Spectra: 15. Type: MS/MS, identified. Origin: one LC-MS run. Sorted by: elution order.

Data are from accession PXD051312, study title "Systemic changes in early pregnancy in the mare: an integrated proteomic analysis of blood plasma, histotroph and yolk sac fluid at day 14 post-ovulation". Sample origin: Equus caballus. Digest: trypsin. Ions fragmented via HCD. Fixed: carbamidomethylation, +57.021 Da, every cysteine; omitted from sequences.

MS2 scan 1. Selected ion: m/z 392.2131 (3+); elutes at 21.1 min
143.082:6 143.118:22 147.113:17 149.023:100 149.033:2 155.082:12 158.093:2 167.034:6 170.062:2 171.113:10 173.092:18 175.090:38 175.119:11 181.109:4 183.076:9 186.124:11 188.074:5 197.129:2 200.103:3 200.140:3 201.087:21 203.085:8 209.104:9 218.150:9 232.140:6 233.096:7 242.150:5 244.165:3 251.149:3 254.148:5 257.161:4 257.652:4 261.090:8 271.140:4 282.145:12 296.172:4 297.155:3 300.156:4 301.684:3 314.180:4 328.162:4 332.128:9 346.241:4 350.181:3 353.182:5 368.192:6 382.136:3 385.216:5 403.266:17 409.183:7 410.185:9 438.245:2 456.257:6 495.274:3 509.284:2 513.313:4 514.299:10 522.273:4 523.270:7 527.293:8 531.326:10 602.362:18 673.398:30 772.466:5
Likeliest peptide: AMEAVAAQGKAK 0.99
Chemical formula: C49H87N15O16S
Order not fixed by the main ion series: A1-M2
Annotated peaks: 147.113 = y1, 218.150 = y2, 346.241 = y3, 403.266 = y4, 531.326 = y5, 602.362 = y6, 301.684 = y6++, 673.398 = y7, 772.466 = y8, 203.085 = b2, 332.128 = b3, 200.140 = y2-H2O, 514.299 = y5-NH3, 257.652 = y5-NH3++, 175.090 = a2, 242.150 = internal AVA, 257.161 = internal GKA, 271.140 = internal AAQ, 282.145 = internal EAV-H2O, 300.156 = internal EAV, 314.180 = internal QGK, 328.162 = internal AAQG

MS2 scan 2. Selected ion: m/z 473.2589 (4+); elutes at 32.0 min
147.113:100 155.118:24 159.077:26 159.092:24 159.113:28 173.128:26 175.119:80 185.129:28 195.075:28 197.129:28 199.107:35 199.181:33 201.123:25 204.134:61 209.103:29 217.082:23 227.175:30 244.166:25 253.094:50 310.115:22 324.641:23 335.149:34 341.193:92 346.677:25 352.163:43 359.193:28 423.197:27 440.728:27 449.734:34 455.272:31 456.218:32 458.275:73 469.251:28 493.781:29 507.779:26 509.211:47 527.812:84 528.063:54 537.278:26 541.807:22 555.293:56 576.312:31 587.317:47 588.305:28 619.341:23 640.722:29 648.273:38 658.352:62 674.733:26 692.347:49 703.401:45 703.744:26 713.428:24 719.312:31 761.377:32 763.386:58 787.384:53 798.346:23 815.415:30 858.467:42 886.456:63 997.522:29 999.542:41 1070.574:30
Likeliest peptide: KANIRNMSVIAHVDHGK 0.99
Chemical formula: C80H136N28O23S
Order not fixed by the main ion series: K1-V9
Annotated peaks: 147.113 = y1, 204.134 = y2, 341.193 = y3, 456.218 = y4, 555.293 = y5, 692.347 = y6, 346.677 = y6++, 763.386 = y7, 507.779 = b9++, 537.278 = y5-H2O, 588.305 = y11-H2O++, 449.734 = b8-NH3++, 997.522 = b9-NH3, 310.115 = internal DHG, 352.163 = internal HVD, 423.197 = internal AHVD, 455.272 = internal ANIR

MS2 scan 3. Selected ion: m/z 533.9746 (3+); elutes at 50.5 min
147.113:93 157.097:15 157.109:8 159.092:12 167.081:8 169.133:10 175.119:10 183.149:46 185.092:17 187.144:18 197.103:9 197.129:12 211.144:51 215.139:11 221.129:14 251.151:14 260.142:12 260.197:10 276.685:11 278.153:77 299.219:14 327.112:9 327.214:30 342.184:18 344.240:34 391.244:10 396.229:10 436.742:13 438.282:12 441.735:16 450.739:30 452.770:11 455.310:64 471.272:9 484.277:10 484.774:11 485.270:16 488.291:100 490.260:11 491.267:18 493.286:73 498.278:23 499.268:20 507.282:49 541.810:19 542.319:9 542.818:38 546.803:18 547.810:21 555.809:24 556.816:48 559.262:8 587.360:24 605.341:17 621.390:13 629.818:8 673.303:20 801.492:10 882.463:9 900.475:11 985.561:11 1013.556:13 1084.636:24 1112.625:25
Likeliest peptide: RGLKPSCTIVPLMK 0.99
Chemical formula: C70H126N20O18S2
Order not fixed by the main ion series: R1-L3, S6-C7
Annotated peaks: 147.113 = y1, 278.153 = y2, 488.291 = y4, 587.360 = y5, 801.492 = y7, 327.214 = b3, 455.310 = b4, 276.685 = b5++, 900.475 = b8, 450.739 = b8++, 1013.556 = b9, 507.282 = b9++, 1112.625 = b10, 556.816 = b10++, 605.341 = b11++, 260.142 = y2-H2O, 197.103 = b2-NH3, 438.282 = b4-NH3, 621.390 = b6-H2O, 882.463 = b8-H2O, 441.735 = b8-H2O++, 498.278 = b9-H2O++, 547.810 = b10-H2O++, 299.219 = a3, 985.561 = a9, 1084.636 = a10, 157.097 = internal PS-CO, 167.081 = internal PS-H2O, 169.133 = internal VP-CO, 183.149 = internal PL-CO, 185.092 = internal PS, 187.144 = internal TI-CO, 197.129 = internal VP, 211.144 = internal PL, 215.139 = internal TI, 342.184 = internal PLM

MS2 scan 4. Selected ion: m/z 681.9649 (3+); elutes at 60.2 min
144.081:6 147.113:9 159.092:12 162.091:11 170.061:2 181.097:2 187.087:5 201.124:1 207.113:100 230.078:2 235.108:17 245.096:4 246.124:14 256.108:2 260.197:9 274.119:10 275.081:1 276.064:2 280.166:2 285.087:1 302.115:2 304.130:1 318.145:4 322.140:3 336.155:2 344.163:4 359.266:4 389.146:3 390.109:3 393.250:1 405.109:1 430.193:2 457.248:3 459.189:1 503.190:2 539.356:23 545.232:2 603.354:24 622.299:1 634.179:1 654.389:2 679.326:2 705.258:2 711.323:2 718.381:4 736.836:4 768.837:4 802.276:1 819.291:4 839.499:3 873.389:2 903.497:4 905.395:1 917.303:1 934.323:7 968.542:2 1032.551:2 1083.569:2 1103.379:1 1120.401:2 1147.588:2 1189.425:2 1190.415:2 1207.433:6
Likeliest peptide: SFSWDNCDEGKDPM(ox)VLK 0.99
Chemical formula: C87H130N22O31S2
Order not fixed by the main ion series: S1-F2, N6-E9, G10-K11, P13-M14
Annotated peaks: 147.113 = y1, 260.197 = y2, 359.266 = y3, 603.354 = y5, 718.381 = y6, 903.497 = y8, 711.323 = y12++, 768.837 = y13++, 905.395 = y15++, 235.108 = b2, 322.140 = b3, 539.356 = y5-CH4SO, 839.499 = y8-CH4SO, 968.542 = y9-CH4SO, 1083.569 = y10-CH4SO, 679.326 = y12-CH4SO++, 736.836 = y13-CH4SO++, 873.389 = y15-CH4SO++, 304.130 = b3-H2O, 207.113 = a2, 230.078 = internal DN, 245.096 = internal PM(ox), 246.124 = internal SW-CO, 256.108 = internal SW-H2O, 274.119 = internal SW, 275.081 = internal NC, 276.064 = internal CD, 302.115 = internal WD, 344.163 = internal PM(ox)V, 389.146 = internal SWD, 390.109 = internal DNC, 405.109 = internal CDE, 430.193 = internal DEGK, 457.248 = internal PM(ox)VL, 459.189 = internal DPM(ox)V, 503.190 = internal SWDN, 159.092 = imm. W

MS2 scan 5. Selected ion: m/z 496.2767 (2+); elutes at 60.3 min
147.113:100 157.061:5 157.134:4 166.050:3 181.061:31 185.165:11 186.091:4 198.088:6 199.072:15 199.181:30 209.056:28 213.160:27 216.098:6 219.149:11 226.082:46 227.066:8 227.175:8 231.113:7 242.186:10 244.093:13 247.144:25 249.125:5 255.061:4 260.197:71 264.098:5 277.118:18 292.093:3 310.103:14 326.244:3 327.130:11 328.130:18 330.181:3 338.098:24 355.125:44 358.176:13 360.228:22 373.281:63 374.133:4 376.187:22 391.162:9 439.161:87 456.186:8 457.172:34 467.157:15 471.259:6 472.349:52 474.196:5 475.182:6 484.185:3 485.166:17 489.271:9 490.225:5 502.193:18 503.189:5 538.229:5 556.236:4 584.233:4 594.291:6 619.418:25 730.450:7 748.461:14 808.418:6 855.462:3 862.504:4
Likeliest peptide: ENEFVLIK 0.95
Chemical formula: C46H74N10O14
Order not fixed by the main ion series: none
Annotated peaks: 147.113 = y1, 260.197 = y2, 373.281 = y3, 472.349 = y4, 619.418 = y5, 748.461 = y6, 862.504 = y7, 244.093 = b2, 242.186 = y2-H2O, 730.450 = y6-H2O, 226.082 = b2-H2O, 227.066 = b2-NH3, 355.125 = b3-H2O, 502.193 = b4-H2O, 216.098 = a2, 185.165 = internal VL-CO, 199.181 = internal LI-CO, 213.160 = internal VL, 219.149 = internal FV-CO, 227.175 = internal LI, 247.144 = internal FV, 249.125 = internal EF-CO, 277.118 = internal EF, 326.244 = internal VLI, 358.176 = internal EFV-H2O, 360.228 = internal FVL, 376.187 = internal EFV, 391.162 = internal NEF, 489.271 = internal EFVL

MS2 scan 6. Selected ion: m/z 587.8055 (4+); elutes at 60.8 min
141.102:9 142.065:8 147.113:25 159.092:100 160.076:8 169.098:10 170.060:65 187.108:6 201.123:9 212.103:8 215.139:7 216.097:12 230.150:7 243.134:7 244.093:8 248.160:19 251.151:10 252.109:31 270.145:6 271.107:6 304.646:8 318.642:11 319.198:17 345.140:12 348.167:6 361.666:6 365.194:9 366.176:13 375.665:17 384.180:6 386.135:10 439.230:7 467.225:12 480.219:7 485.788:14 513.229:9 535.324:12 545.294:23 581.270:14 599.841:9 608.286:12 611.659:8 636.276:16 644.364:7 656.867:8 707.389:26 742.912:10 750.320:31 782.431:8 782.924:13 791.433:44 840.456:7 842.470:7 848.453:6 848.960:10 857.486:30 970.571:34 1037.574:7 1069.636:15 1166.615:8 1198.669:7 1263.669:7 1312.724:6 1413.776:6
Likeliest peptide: WTDIHNPATNEVIGRVPEATK 0.99
Chemical formula: C103H162N30O33
Order not fixed by the main ion series: W1-I4, G14-R15, P17-E18
Annotated peaks: 147.113 = y1, 248.160 = y2, 319.198 = y3, 545.294 = y5, 644.364 = y6, 857.486 = y8, 970.571 = y9, 485.788 = y9++, 1069.636 = y10, 535.324 = y10++, 1198.669 = y11, 599.841 = y11++, 1312.724 = y12, 656.867 = y12++, 1413.776 = y13, 707.389 = y13++, 742.912 = y14++, 791.433 = y15++, 848.453 = y16++, 611.659 = y17+++, 384.180 = b6++, 230.150 = y2-H2O, 840.456 = y8-NH3, 782.431 = y15-H2O++, 782.924 = y15-NH3++, 750.320 = b6-NH3, 375.665 = b6-NH3++, 141.102 = internal PA-CO, 169.098 = internal PA, 212.103 = internal NP, 216.097 = internal TN, 244.093 = internal NE, 251.151 = internal IH, 252.109 = internal HN, 270.145 = internal PAT, 345.140 = internal TNE, 365.194 = internal IHN, 366.176 = internal DIH, 467.225 = internal TDIH, 480.219 = internal DIHN, 513.229 = internal PATNE, 159.092 = imm. W, 848.960 = y16++ M+1

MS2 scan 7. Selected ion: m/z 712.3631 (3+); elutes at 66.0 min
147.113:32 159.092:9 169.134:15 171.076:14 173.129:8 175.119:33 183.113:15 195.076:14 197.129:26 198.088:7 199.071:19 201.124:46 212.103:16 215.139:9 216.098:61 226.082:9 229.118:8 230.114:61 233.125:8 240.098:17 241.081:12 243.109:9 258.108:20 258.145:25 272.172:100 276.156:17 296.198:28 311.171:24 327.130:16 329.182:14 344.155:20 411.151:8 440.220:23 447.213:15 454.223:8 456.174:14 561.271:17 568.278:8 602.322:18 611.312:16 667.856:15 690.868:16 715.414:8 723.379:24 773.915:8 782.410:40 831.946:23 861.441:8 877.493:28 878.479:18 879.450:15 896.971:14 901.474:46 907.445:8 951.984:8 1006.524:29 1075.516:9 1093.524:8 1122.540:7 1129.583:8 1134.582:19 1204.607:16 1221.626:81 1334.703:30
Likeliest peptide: TNQEVTQISQEGQRIFEK 0.99
Chemical formula: C90H147N27O33
Order not fixed by the main ion series: T1-N2, T6-Q7, G12-F16
Annotated peaks: 147.113 = y1, 276.156 = y2, 877.493 = y7, 1006.524 = y8, 1134.582 = y9, 1221.626 = y10, 611.312 = y10++, 1334.703 = y11, 667.856 = y11++, 782.410 = y13++, 831.946 = y14++, 216.098 = b2, 344.155 = b3, 258.145 = y2-H2O, 1204.607 = y10-NH3, 723.379 = y12-NH3++, 951.984 = y16-NH3++, 198.088 = b2-H2O, 199.071 = b2-NH3, 327.130 = b3-NH3, 456.174 = b4-NH3, 173.129 = internal VT-CO, 183.113 = internal VT-H2O, 201.124 = internal VT, 212.103 = internal TQ-H2O, 229.118 = internal EV, 230.114 = internal TQ, 240.098 = internal QE-H2O, 243.109 = internal NQ, 258.108 = internal QE, 311.171 = internal VTQ-H2O, 329.182 = internal VTQ

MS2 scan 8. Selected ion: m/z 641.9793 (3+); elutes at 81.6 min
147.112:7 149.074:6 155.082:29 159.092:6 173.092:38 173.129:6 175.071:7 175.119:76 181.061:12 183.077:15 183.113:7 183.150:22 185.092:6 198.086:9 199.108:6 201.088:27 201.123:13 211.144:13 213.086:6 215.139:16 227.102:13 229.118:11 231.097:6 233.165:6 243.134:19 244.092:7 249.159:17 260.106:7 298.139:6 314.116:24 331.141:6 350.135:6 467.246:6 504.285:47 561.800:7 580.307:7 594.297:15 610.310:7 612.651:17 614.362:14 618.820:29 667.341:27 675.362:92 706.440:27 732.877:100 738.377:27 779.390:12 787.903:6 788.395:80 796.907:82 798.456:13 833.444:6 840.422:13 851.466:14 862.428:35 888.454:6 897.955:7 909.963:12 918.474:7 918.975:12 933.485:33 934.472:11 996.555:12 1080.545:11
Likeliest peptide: EAMQDLNDRLASYLER 0.99
Chemical formula: C80H130N24O29S
Order not fixed by the main ion series: E1-A2, Y13-E15
Annotated peaks: 175.119 = y1, 580.307 = y4, 667.341 = y5, 738.377 = y6, 851.466 = y7, 504.285 = y8++, 561.800 = y9++, 618.820 = y10++, 675.362 = y11++, 732.877 = y12++, 796.907 = y13++, 862.428 = y14++, 201.088 = b2, 610.310 = y10-NH3++, 787.903 = y13-H2O++, 788.395 = y13-NH3++, 183.077 = b2-H2O, 314.116 = b3-H2O, 173.092 = a2, 201.123 = internal DL-CO, 215.139 = internal LE-CO, 229.118 = internal DL, 243.134 = internal LE, 244.092 = internal QD, 260.106 = internal MQ, 331.141 = internal AMQ

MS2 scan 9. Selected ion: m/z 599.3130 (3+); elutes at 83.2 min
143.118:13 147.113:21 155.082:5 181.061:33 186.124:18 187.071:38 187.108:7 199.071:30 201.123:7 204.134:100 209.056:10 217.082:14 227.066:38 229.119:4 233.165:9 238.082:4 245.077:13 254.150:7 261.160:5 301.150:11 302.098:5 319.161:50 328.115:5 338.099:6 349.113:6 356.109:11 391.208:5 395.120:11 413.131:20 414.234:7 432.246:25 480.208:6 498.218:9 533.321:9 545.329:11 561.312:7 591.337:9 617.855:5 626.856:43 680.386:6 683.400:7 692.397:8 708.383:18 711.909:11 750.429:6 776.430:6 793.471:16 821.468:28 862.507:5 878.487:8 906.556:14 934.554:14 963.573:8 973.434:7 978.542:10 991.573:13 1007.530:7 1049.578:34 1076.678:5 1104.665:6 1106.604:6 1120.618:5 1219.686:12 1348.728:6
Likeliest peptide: EDEGIAYRGLFIIDGK 0.99
Chemical formula: C81H126N20O26
Order not fixed by the main ion series: E1-D2, Y7-R8, G9-L10
Annotated peaks: 147.113 = y1, 204.134 = y2, 319.161 = y3, 432.246 = y4, 545.329 = y5, 692.397 = y6, 862.507 = y8, 591.337 = y10++, 626.856 = y11++, 683.400 = y12++, 711.909 = y13++, 776.430 = y14++, 245.077 = b2, 186.124 = y2-H2O, 187.108 = y2-NH3, 301.150 = y3-H2O, 414.234 = y4-H2O, 617.855 = y11-H2O++, 227.066 = b2-H2O, 356.109 = b3-H2O, 413.131 = b4-H2O, 973.434 = b9-H2O, 217.082 = a2, 187.071 = internal EG, 201.123 = internal ID-CO, 229.119 = internal ID, 233.165 = internal LF-CO, 261.160 = internal LF, 302.098 = internal DEG, 391.208 = internal AYR

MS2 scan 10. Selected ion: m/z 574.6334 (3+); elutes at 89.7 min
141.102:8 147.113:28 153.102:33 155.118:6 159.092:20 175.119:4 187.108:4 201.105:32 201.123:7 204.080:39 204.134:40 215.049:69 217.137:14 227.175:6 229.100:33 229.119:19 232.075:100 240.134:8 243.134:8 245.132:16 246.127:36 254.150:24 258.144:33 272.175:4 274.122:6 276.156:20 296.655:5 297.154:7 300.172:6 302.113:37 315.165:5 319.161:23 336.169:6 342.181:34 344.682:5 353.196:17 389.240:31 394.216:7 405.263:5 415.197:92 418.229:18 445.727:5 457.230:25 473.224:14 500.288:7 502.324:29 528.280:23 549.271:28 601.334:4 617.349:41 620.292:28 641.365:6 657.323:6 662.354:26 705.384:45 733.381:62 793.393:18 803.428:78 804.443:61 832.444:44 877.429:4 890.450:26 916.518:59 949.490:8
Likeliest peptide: NWRYIVPMLMVDGK 0.99
Chemical formula: C79H124N20O19S2
Order not fixed by the main ion series: N1-R3
Annotated peaks: 147.113 = y1, 204.134 = y2, 319.161 = y3, 418.229 = y4, 549.271 = y5, 662.354 = y6, 793.393 = y7, 890.450 = y8, 445.727 = y8++, 457.230 = b3, 229.119 = b3++, 620.292 = b4, 733.381 = b5, 832.444 = b6, 187.108 = y2-NH3, 201.105 = y4-NH3++, 705.384 = a5, 473.224 = internal PMLM, 159.092 = imm. W

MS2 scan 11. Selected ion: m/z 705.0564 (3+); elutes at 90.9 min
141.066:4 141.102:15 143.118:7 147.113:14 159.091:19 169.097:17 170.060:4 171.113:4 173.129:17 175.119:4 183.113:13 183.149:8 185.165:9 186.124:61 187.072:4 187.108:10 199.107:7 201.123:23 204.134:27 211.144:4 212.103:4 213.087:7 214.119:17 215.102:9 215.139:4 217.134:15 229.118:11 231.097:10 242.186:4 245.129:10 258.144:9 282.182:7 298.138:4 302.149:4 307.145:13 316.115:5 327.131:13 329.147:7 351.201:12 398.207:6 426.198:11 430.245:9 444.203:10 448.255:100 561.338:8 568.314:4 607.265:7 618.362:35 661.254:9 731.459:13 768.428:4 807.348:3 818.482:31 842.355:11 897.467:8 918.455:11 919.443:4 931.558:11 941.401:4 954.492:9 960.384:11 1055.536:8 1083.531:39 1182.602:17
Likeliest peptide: KLPNDVTEGEVISLGLPFGK 0.99
Chemical formula: C96H157N23O30
Order not fixed by the main ion series: K1-L2, P3-D5, V6-T7, S13-L14
Annotated peaks: 147.113 = y1, 204.134 = y2, 351.201 = y3, 448.255 = y4, 561.338 = y5, 618.362 = y6, 818.482 = y8, 931.558 = y9, 242.186 = b2, 568.314 = b5, 768.428 = b7, 897.467 = b8, 954.492 = b9, 1083.531 = b10, 1182.602 = b11, 186.124 = y2-H2O, 187.108 = y2-NH3, 430.245 = y4-H2O, 1055.536 = a10, 143.118 = internal LG-CO, 171.113 = internal LG, 173.129 = internal VT-CO, 183.113 = internal VT-H2O, 183.149 = internal LP-CO, 187.072 = internal EG, 201.123 = internal VT, 211.144 = internal LP, 212.103 = internal PN, 213.087 = internal TE-H2O, 215.102 = internal DV, 217.134 = internal PF-CO, 229.118 = internal EV, 231.097 = internal TE, 245.129 = internal PF, 258.144 = internal SLG, 302.149 = internal PFG, 316.115 = internal EGE, 327.131 = internal PND, 329.147 = internal NDV, 426.198 = internal PNDV

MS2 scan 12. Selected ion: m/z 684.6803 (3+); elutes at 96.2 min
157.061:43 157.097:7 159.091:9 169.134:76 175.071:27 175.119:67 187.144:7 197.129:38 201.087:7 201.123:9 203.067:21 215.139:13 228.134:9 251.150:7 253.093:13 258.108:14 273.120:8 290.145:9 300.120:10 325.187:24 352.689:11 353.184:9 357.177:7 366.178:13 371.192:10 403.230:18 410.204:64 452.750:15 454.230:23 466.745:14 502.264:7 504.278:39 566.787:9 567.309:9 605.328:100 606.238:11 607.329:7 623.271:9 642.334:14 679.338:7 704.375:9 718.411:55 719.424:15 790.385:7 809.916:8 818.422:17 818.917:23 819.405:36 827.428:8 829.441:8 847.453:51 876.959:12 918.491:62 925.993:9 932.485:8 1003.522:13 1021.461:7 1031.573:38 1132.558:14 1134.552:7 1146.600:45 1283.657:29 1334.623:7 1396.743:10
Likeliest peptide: SDPVQELHDLAEITTLDR 0.99
Chemical formula: C87H142N24O33
Order not fixed by the main ion series: S1-D2, Q5-E6
Annotated peaks: 175.119 = y1, 290.145 = y2, 403.230 = y3, 504.278 = y4, 605.328 = y5, 718.411 = y6, 847.453 = y7, 918.491 = y8, 1031.573 = y9, 1146.600 = y10, 1283.657 = y11, 642.334 = y11++, 1396.743 = y12, 827.428 = y14++, 876.959 = y15++, 203.067 = b2, 300.120 = b3, 1021.461 = b9, 1134.552 = b10, 1334.623 = b12, 273.120 = y2-NH3, 829.441 = y7-H2O, 818.422 = y14-H2O++, 818.917 = y14-NH3++, 175.071 = a2, 169.134 = internal PV-CO, 187.144 = internal IT-CO, 197.129 = internal PV, 201.087 = internal AE, 215.139 = internal IT, 228.134 = internal VQ, 251.150 = internal LH, 253.093 = internal HD, 258.108 = internal QE, 325.187 = internal PVQ, 353.184 = internal QEL-H2O, 357.177 = internal VQE, 366.178 = internal LHD, 371.192 = internal QEL, 454.230 = internal PVQE, 704.375 = internal PVQELH

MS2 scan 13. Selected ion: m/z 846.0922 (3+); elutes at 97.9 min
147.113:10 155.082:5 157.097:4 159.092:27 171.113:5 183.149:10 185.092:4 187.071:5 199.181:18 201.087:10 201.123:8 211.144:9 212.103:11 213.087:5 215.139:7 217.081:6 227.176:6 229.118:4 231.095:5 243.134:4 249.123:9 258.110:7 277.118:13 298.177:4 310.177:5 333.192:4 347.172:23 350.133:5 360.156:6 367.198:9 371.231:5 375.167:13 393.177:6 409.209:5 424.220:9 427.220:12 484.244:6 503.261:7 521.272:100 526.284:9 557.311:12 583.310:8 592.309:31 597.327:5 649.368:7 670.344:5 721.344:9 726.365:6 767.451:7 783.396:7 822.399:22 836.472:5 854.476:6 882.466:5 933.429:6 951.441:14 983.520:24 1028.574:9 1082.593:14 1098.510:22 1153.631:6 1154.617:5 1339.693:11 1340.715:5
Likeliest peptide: KLEWPLSEVAEGVFETEAPGGYK 0.99
Chemical formula: C117H174N26O37
Order not fixed by the main ion series: K1-E3, P5-L6, E11-G12
Annotated peaks: 147.113 = y1, 310.177 = y2, 367.198 = y3, 424.220 = y4, 521.272 = y5, 592.309 = y6, 721.344 = y7, 822.399 = y8, 951.441 = y9, 1098.510 = y10, 371.231 = b3, 557.311 = b4, 767.451 = b6, 854.476 = b7, 983.520 = b8, 1082.593 = b9, 1153.631 = b10, 1339.693 = b12, 670.344 = b12++, 933.429 = y9-H2O, 836.472 = b7-H2O, 155.082 = internal PG, 157.097 = internal GV, 171.113 = internal VA, 183.149 = internal PL-CO, 187.071 = internal EG, 201.087 = internal AE, 201.123 = internal LS, 211.144 = internal PL, 212.103 = internal PGG, 215.139 = internal LE-CO, 217.081 = internal SE, 229.118 = internal EV, 243.134 = internal LE, 249.123 = internal FE-CO, 258.110 = internal AEG, 277.118 = internal FE, 298.177 = internal PLS, 375.167 = internal PGGY, 427.220 = internal PLSE, 526.284 = internal PLSEV, 597.327 = internal PLSEVA, 159.092 = imm. W

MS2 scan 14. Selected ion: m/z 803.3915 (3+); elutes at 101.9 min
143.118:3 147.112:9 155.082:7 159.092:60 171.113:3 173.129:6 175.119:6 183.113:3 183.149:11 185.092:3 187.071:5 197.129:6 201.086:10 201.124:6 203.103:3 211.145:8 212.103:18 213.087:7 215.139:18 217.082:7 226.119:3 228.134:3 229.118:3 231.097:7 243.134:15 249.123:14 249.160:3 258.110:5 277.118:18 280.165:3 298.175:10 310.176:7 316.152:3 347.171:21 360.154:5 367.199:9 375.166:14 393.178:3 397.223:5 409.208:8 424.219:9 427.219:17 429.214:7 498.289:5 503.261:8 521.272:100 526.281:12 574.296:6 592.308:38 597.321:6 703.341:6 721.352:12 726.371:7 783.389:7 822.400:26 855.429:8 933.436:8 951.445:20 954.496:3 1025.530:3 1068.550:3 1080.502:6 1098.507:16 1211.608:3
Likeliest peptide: LEWPLSEVAEGVFETEAPGGYK 0.99
Chemical formula: C111H162N24O36
Order not fixed by the main ion series: L1-E2, P4-E7, E10-G11
Annotated peaks: 147.112 = y1, 310.176 = y2, 367.199 = y3, 424.219 = y4, 521.272 = y5, 592.308 = y6, 721.352 = y7, 822.400 = y8, 951.445 = y9, 1098.507 = y10, 243.134 = b2, 429.214 = b3, 855.429 = b7, 954.496 = b8, 1025.530 = b9, 1211.608 = b11, 703.341 = y7-H2O, 933.436 = y9-H2O, 1080.502 = y10-H2O, 215.139 = a2, 143.118 = internal VA-CO, 155.082 = internal PG, 171.113 = internal VA, 173.129 = internal LS-CO, 183.113 = internal LS-H2O, 183.149 = internal PL-CO, 187.071 = internal EG, 201.086 = internal AE, 201.124 = internal LS, 203.103 = internal ET-CO, 211.145 = internal PL, 212.103 = internal PGG, 213.087 = internal ET-H2O, 217.082 = internal SE, 226.119 = internal APG, 229.118 = internal EV, 231.097 = internal ET, 249.123 = internal FE-CO, 258.110 = internal AEG, 277.118 = internal FE, 280.165 = internal PLS-H2O, 298.175 = internal PLS, 316.152 = internal SEV, 375.166 = internal PGGY, 397.223 = internal WPL, 427.219 = internal PLSE, 597.321 = internal PLSEVA, 159.092 = imm. W

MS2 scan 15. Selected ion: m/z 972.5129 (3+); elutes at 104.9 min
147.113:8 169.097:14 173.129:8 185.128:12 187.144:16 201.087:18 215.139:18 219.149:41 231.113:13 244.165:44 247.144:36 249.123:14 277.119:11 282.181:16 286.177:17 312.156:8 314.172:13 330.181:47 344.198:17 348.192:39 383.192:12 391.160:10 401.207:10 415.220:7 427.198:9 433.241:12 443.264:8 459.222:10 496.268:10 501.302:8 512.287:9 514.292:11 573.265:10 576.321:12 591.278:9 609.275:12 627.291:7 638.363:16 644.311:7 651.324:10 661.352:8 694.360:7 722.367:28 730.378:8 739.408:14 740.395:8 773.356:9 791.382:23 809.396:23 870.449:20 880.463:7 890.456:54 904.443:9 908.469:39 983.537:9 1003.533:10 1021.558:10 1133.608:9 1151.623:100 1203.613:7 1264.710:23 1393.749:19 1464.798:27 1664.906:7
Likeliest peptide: VFTLAESLGGFESLAELPAIMTHASVPK 0.99
Chemical formula: C133H211N31O40S
Order not fixed by the main ion series: V1-F2, L4-E6, S7-E12, S13-L14, P18-A19, A24-V26
Annotated peaks: 147.113 = y1, 244.165 = y2, 501.302 = y5, 638.363 = y6, 739.408 = y7, 870.449 = y8, 983.537 = y9, 1151.623 = y11, 576.321 = y11++, 1264.710 = y12, 1393.749 = y13, 1464.798 = y14, 1664.906 = y16, 247.144 = b2, 348.192 = b3, 661.352 = b6, 1133.608 = y11-H2O, 330.181 = b3-H2O, 443.264 = b4-H2O, 730.378 = b7-H2O, 219.149 = a2, 169.097 = internal PA, 185.128 = internal LA, 187.144 = internal TL-CO, 201.087 = internal AE, 215.139 = internal TL, 231.113 = internal FT-H2O, 249.123 = internal FT, 277.119 = internal FE, 282.181 = internal LPA, 286.177 = internal TLA, 314.172 = internal LAE, 391.160 = internal GGFE, 415.220 = internal TLAE, 651.324 = internal PAIMTH